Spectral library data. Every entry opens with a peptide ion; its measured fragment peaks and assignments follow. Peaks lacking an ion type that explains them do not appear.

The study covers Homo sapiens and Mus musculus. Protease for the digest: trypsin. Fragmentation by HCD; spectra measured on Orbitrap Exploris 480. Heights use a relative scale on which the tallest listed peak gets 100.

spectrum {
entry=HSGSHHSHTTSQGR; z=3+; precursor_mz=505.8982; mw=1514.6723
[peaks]
197.103[28] a2
225.098[81] b2
369.151[25] b4
393.696[16] y7^2+
447.235[19] y4
496.738[34] y9-H2O^2+
499.896[20] prec-H2O^3+
548.277[57] y5
649.322[81] y6
680.805[34] y13-H2O^2+
689.813[60] y13^2+
786.384[74] y7
873.419[100] y8
1010.480[18] y9
}
How sure: 99%

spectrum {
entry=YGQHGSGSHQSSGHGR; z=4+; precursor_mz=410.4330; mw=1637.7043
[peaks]
136.075[100] imm(Y)
175.120[34] y1
185.103[8] y3^2+
232.141[18] y2
248.124[8] y5-H2O^2+
352.169[9] y3-NH3
355.670[15] y7-H2O^2+
356.159[10] y7-NH3^2+
380.167[7] internal-GQHG
430.858[15] y13^3+
433.201[10] y8^2+
513.253[12] y5
600.283[25] y6
645.785[11] y13^2+
728.339[15] y7
}
How sure: 99%

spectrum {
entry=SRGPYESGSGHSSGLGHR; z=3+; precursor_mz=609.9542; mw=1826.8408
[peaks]
167.093[9] internal-GH-CO
175.119[36] y1
195.088[6] internal-GH
227.114[11] b2-NH3
244.140[7] b2
369.199[13] y3
416.712[12] y8-H2O^2+
425.716[22] y8^2+
445.225[6] y9-H2O^2+
454.231[7] y9^2+
482.288[6] y4
497.743[5] y10^2+
526.246[7] y11^2+
539.308[19] y5
544.249[51] b5-NH3
549.243[5] b11-H2O^2+
558.246[29] b11^2+
560.768[4] y12-H2O^2+
561.275[10] b5
569.773[7] y12^2+
592.758[8] b12-H2O^2+
601.759[18] b12^2+
603.950[60] prec-H2O^3+
626.336[47] y6
636.274[8] b13-H2O^2+
664.792[5] b14-H2O^2+
665.288[6] b14-NH3^2+
673.797[7] b14^2+
690.321[17] b6
695.363[6] y7-H2O
696.351[8] y7-NH3
713.368[100] y7
758.846[5] b16^2+
777.354[5] b7
792.863[5] y16^2+
827.361[5] b17^2+
834.369[10] b8
850.434[6] y8
907.453[6] y9
921.407[11] b9
950.428[20] a10
960.432[5] b10-H2O
978.425[73] b10
1138.553[4] y12
}
How sure: 99%

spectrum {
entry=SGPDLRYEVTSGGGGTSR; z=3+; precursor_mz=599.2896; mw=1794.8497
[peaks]
136.076[17] imm(Y)
145.061[23] b2
175.119[12] y1
420.219[13] y4
459.724[15] b8^2+
477.240[23] y5
534.260[47] y6
562.297[10] internal-LRYE
591.284[98] y7
626.321[9] b6
660.312[11] b13^2+
678.316[100] y8
720.368[25] y14^2+
774.380[14] internal-PDLRYE
777.881[13] y15^2+
779.362[51] y9
826.413[10] y16^2+
826.908[12] y16^2+ isotope
878.427[9] y10
890.433[10] a8
918.429[56] b8
1017.492[19] b9
}
How sure: 99%